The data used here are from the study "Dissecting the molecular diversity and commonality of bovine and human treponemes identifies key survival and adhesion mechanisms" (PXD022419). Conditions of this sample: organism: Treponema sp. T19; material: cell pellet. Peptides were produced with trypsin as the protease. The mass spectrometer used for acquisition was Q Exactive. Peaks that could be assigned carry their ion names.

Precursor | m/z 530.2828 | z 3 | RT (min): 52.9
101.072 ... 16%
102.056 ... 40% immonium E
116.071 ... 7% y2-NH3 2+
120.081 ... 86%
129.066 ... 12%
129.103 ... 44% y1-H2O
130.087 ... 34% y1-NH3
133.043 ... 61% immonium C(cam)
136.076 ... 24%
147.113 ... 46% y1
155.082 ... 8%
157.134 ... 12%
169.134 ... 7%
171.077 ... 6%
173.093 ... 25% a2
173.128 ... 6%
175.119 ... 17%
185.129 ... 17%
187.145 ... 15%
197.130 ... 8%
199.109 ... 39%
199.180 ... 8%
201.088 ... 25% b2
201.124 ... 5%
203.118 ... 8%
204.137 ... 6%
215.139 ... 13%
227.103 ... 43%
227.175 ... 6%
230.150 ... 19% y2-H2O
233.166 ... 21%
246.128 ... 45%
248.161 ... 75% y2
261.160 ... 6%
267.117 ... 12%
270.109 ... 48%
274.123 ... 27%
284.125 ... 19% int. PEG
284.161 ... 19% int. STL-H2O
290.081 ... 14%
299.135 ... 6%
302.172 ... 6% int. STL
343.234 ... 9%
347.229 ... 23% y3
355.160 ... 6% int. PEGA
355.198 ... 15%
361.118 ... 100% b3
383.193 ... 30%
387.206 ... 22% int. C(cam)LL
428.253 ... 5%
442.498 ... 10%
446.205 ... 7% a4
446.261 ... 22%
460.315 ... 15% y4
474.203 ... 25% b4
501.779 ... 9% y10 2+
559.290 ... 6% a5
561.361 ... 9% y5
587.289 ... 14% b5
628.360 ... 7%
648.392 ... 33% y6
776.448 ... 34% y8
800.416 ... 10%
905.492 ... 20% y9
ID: AEC(cam)LLPEGASTLVTK
P(correct): 0.99
PTMs: carbamidomethylation on C3 | Elemental formula: C68H117N17O24S | Calculated mass: 1587.8178 Da | Cleavages seen: 12 of 14 | Residues the ladder does not order: A1-E2, G8-A9